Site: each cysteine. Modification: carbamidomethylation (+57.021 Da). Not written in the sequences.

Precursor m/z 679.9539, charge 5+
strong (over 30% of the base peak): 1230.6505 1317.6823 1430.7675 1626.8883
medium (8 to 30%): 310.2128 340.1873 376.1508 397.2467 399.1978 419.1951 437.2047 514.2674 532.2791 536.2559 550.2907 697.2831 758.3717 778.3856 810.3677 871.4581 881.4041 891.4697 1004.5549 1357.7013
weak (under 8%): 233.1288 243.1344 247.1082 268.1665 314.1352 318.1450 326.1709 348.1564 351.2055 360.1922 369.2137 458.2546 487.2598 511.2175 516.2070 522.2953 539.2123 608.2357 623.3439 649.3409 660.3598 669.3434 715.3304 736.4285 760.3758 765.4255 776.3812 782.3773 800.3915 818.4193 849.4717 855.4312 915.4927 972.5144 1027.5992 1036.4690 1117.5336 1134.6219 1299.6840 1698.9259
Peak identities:
399.1978  y3 +HDK
536.2559  y4 +H
649.3409  y5 +L
778.3856  y6 +E
891.4697  y7 +I
1004.5549  y8 +I
1230.6505  y10 +PE
1317.6823  y11 +S
1430.7675  y12 +I
765.4255  y13²⁺ +V
1626.8883  y14 +P
849.4717  y15²⁺ +A
437.2047  b4
550.2907  b5 +L
776.3812  b7 +PE
760.3758  y6-H2O
1299.6840  y11-H2O
318.1450  b3-H2O
419.1951  b4-H2O
532.2791  b5-H2O
758.3717  b7-H2O
871.4581  b8-H2O
522.2953  a5
243.1344  internal EL
268.1665  internal APV
310.2128  internal PVI
314.1352  internal SPE
340.1873  internal LPE
376.1508  internal PYD
397.2467  internal PVIS
539.2123  internal PYDY
623.3439  internal PVISPE
697.2831  internal PYDYSA
715.3304  internal PELPYD
Sequences that fit:
1. ATYTLPELPYDYSALAPVISPEIIELHHDK: 99%
Mods: none | Elemental formula: C158H239N35O48 | Calculated mass: 3394.7337 Da | Mass error: -0.2 ppm | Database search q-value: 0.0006 | Protein's organism: Streptomyces rimosus | Residues the ladder does not order: A1-T4, P6-E7, L8-L15, P21-E22, H28-K30

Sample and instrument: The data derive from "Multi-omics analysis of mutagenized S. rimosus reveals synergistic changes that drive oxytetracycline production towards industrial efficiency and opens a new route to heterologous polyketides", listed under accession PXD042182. Sample organism: Streptomyces rimosus subsp. rimosus. Experimental condition: material: cells. The peptides result from digestion with trypsin. Data acquired on Q Exactive HF. Fragment m/z values are singly charged equivalents where a charge could be assigned, and as recorded otherwise.